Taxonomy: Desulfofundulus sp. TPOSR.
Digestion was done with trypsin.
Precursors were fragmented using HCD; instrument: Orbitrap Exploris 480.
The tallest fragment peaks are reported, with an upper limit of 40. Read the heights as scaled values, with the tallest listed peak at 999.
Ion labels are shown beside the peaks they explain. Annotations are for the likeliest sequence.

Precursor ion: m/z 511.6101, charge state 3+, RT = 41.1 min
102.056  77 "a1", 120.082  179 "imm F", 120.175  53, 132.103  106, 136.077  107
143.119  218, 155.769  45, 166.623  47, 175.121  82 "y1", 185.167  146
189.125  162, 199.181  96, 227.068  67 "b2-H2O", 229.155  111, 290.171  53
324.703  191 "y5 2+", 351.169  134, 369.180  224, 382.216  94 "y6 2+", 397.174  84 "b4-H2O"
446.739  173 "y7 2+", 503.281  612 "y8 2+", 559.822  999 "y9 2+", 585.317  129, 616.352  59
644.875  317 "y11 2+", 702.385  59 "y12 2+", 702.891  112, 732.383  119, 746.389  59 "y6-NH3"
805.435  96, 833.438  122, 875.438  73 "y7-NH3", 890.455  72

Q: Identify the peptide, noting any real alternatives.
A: EDGILLEDIFGRR (0.99)